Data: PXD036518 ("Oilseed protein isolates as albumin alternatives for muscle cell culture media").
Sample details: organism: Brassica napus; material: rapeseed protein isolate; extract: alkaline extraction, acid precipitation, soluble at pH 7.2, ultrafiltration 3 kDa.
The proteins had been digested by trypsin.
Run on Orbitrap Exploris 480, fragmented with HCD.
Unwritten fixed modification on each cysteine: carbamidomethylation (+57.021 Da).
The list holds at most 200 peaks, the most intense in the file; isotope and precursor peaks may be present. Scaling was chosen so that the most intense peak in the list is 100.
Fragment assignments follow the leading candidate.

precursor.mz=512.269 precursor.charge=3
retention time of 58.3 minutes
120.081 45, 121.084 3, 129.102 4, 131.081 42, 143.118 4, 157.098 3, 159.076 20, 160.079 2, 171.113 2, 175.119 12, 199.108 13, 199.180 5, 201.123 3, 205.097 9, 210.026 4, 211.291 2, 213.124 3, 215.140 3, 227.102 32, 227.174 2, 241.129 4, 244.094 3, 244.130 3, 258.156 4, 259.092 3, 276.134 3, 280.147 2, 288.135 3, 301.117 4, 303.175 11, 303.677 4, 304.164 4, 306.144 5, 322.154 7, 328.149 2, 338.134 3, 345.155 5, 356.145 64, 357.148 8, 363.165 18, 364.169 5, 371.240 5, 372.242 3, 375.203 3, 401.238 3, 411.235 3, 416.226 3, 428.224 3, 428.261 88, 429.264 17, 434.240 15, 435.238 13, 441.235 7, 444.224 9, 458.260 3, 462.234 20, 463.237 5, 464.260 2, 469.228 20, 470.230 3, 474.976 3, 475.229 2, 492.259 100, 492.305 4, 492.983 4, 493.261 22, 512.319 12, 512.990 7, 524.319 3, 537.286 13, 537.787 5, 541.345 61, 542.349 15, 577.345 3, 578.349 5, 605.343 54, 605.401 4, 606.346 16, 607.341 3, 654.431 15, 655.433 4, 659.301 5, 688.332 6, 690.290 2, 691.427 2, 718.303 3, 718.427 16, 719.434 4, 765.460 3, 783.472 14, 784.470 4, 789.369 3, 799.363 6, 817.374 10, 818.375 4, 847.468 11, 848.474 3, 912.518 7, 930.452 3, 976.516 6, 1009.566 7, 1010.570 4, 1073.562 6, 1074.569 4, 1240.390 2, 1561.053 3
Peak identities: 175.119 is y1 +R; 322.154 is y2 +M(+15.99); 492.259 is y4 +GL; 605.343 is y5 +I; 303.175 is y5++; 718.427 is y6 +I; 847.468 is y7 +E; 976.516 is y8 +E; 1073.562 is y9 +P; 537.286 is y9++; 159.076 is b2 +SA; 306.144 is b3 +F; 363.165 is b4 +G; 462.234 is b5 +V; 688.332 is b7 +PE; 817.374 is b8 +E; 930.452 is b9 +I; 258.156 is y2-CH4SO; 371.240 is y3-CH4SO; 428.261 is y4-CH4SO; 475.229 is y4-NH3; 541.345 is y5-CH4SO; 654.431 is y6-CH4SO; 783.472 is y7-CH4SO; 912.518 is y8-CH4SO; 1009.566 is y9-CH4SO; 288.135 is b3-H2O; 345.155 is b4-H2O; 444.224 is b5-H2O; 799.363 is b8-H2O; 131.081 is a2; 434.240 is a5; 129.102 is int GV-CO; 143.118 is int IG-CO; 157.098 is int GV; 171.113 is int IG; 199.108 is int PE-CO; 199.180 is int II-CO; 205.097 is int FG; 227.102 is int PE; 227.174 is int II; 259.092 is int EE; 276.134 is int AFG; 304.164 is int FGV; 338.134 is int PEE-H2O; 356.145 is int PEE; 375.203 is int AFGV; 469.228 is int PEEI; 120.081 is imm. F; 121.084 is imm. F isotope; 160.079 is b2 isotope; 303.677 is y5++ isotope; 357.148 is int PEE isotope; 364.169 is b4 isotope; 372.242 is y3-CH4SO isotope; 429.264 is y4-CH4SO isotope; 463.237 is b5 isotope; 470.230 is int PEEI isotope; 493.261 is y4 isotope; 537.787 is y9++ isotope; 542.349 is y5-CH4SO isotope; 606.346 is y5 isotope; 655.433 is y6-CH4SO isotope; 719.434 is y6 isotope; 784.470 is y7-CH4SO isotope; 818.375 is b8 isotope; 848.474 is y7 isotope; 1010.570 is y9-CH4SO isotope; 1074.569 is y9 isotope
Candidates:
- SAFGVPEEIIGLM(+15.99)R - confident, 99%
PTMs: oxidation on M13
Formula: C68H111N17O21S
Calculated mass: 1533.7861 Da
Matched intensity: 87%
Bonds covered: 11 of 13
Measured neutral mass: 1533.785 Da